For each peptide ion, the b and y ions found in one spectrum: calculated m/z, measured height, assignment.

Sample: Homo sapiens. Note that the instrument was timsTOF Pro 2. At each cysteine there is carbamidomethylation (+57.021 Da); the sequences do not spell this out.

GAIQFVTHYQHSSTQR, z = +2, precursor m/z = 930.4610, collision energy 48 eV
'491.257' '331' [y4]
'517.277' '545' [b5]
'578.289' '983' [y5]
'715.348' '397' [y6]
'717.393' '661' [b7]
'843.407' '661' [y7]
'854.452' '380' [b8]
'1006.470' '1000' [y8]
'1017.515' '760' [b9]
'1143.529' '537' [y9]
'1145.574' '380' [b10]
'1244.577' '992' [y10]
'1343.645' '926' [y11]

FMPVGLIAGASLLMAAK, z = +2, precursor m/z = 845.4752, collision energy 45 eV
'376.169' '558' [b3]
'420.228' '761' [y4]
'532.259' '616' [b5]
'533.312' '717' [y5]
'645.343' '210' [b6]
'646.396' '406' [y6]
'733.428' '580' [y7]
'758.427' '391' [b7]
'804.465' '703' [y8]
'861.486' '1000' [y9]
'932.523' '515' [y10]
'1045.607' '478' [y11]
'1158.692' '355' [y12]
'1215.713' '239' [y13]

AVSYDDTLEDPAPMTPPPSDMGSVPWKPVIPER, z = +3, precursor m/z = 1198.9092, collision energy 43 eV
'805.922' '1000' [y14++]
'865.394' '444' [b8]
'994.436' '733' [b9]
'995.017' '778' [y18++]
'1109.463' '578' [b10]
'1159.587' '911' [y21++]
'1243.632' '785' [y23++]
'1277.553' '185' [b12]

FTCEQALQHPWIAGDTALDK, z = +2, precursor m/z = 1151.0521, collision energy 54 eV
'375.224' '828' [y3]
'446.261' '623' [y4]
'547.309' '664' [y5]
'662.336' '697' [y6]
'666.255' '631' [b5]
'719.357' '443' [y7]
'737.292' '1000' [b6]
'790.394' '549' [y8]
'850.376' '590' [b7]
'903.478' '771' [y9]
'1089.557' '623' [y10]
'1115.494' '238' [b9]
'1186.610' '729' [y11]
'1323.669' '492' [y12]
'1511.710' '500' [b12]

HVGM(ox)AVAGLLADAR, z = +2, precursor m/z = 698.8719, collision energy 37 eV
'246.156' '848' [y2]
'294.156' '608' [b3]
'361.183' '485' [y3]
'441.191' '603' [b4]
'512.229' '562' [b5]
'545.304' '339' [y5]
'611.297' '456' [b6]
'715.410' '982' [y7]
'739.356' '1000' [b8]
'786.447' '883' [y8]
'852.440' '631' [b9]
'885.515' '637' [y9]
'956.552' '427' [y10]
'1103.588' '509' [y11]
'1151.588' '421' [b12]
'1160.609' '462' [y12]
'1259.678' '345' [y13]

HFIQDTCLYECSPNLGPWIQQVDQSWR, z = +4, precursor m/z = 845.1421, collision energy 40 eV
'398.219' '500' [b3]
'459.725' '745' [y7++]
'508.237' '600' [b8++]
'576.289' '600' [y4]
'589.769' '505' [b9++]
'641.304' '511' [b5]
'691.316' '672' [y5]
'721.862' '550' [y11++]
'742.352' '628' [b6]
'750.373' '383' [y12++]
'790.384' '522' [y6]
'883.369' '844' [b14++]
'902.383' '494' [b7]
'912.463' '717' [y15++]
'918.443' '1000' [y7]
'955.979' '917' [y16++]
'1015.467' '817' [b8]
'1035.994' '50' [y17++]
'1046.501' '256' [y8]
'1159.585' '50' [y9]
'1178.530' '250' [b9]
'1345.665' '144' [y10]
'1442.718' '183' [y11]
'1467.603' '528' [b11]
'1499.739' '289' [y12]
'1554.635' '167' [b12]

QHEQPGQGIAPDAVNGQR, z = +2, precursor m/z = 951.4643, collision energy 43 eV
'395.167' '681' [b3]
'523.226' '815' [b4]
'805.359' '798' [b7]
'856.427' '1000' [y8]
'975.464' '597' [b9]
'1379.703' '538' [y14]

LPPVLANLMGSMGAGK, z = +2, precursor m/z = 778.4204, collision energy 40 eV
'332.193' '535' [y4]
'407.265' '454' [b4]
'463.233' '621' [y5]
'550.265' '172' [y6]
'591.386' '316' [b6]
'705.429' '1000' [b7]
'738.327' '333' [y8]
'851.411' '851' [y9]
'965.454' '339' [y10]
'1006.575' '391' [b10]
'1036.491' '563' [y11]
'1149.575' '730' [y12]
'1248.644' '351' [y13]
'1345.697' '443' [y14]

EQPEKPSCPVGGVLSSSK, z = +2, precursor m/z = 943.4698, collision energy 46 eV
'321.177' '750' [y3]
'408.209' '727' [y4]
'734.404' '1000' [y8]
'796.384' '727' [b7]
'1274.641' '828' [y13]

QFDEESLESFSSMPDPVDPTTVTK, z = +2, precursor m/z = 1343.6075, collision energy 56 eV
'646.377' '645' [y6]
'761.404' '1000' [y7]
'849.362' '826' [b7]
'978.405' '753' [b8]
'1065.437' '384' [b9]
'1169.605' '739' [y11]
'1474.709' '370' [y14]

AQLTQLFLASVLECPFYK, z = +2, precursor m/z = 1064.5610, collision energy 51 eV
'200.103' '304' [b2]
'310.176' '427' [y2]
'313.187' '326' [b3]
'414.235' '449' [b4]
'542.293' '493' [b5]
'554.297' '498' [y4]
'655.377' '1000' [b6]
'714.328' '471' [y5]
'802.446' '524' [b7]
'843.371' '278' [y6]
'915.530' '762' [b8]
'956.455' '665' [y7]
'986.567' '560' [b9]
'1055.523' '423' [y8]
'1073.599' '211' [b10]
'1142.555' '291' [y9]
'1213.592' '440' [y10]
'1285.751' '176' [b12]
'1326.676' '269' [y11]
'1473.745' '502' [y12]

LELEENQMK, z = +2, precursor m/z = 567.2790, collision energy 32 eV
'243.134' '279' [b2]
'278.153' '179' [y2]
'356.218' '295' [b3]
'406.212' '104' [y3]
'485.261' '94' [b4]
'520.255' '156' [y4]
'614.303' '83' [b5]
'649.297' '376' [y5]
'728.346' '136' [b6]
'778.340' '573' [y6]
'856.405' '156' [b7]
'891.424' '1000' [y7]
'987.445' '77' [b8]
'1020.467' '398' [y8]

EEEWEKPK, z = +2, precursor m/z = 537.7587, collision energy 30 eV
'244.166' '562' [y2]
'372.261' '528' [y3]
'388.135' '576' [b3]
'501.303' '887' [y4]
'574.214' '877' [b4]
'687.382' '1000' [y5]
'703.257' '264' [b5]
'816.425' '1000' [y6]
'831.352' '236' [b6]
'928.405' '344' [b7]
'945.468' '396' [y7]